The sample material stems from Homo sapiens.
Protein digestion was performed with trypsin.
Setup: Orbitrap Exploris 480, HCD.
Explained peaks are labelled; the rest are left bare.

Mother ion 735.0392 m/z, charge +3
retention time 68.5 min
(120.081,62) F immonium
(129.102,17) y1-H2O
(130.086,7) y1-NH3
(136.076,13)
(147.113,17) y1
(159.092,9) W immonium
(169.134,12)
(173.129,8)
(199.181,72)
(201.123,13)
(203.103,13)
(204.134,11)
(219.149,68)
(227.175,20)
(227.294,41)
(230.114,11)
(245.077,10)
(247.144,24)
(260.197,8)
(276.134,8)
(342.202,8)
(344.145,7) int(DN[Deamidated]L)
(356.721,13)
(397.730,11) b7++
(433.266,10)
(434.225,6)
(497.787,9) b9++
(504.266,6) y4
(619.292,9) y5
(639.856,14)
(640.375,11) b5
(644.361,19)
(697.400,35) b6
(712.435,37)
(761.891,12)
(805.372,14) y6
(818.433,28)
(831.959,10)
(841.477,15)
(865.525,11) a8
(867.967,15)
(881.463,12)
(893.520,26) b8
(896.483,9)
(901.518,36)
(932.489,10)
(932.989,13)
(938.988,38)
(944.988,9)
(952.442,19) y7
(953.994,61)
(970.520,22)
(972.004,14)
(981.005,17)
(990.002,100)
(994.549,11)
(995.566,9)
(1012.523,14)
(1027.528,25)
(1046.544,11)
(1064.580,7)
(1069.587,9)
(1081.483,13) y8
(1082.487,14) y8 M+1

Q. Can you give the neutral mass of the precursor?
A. 2202.096 Da [(m/z − 1.00728) × 3].

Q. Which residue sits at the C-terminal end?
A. Residue: lysine (K).

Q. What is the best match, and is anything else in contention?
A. LREQLGPVTQEFWDN[Deamidated]LEK [0.95]

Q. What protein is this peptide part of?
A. Apolipoprotein A-I (APOA1, P02647), residues 84 to 101.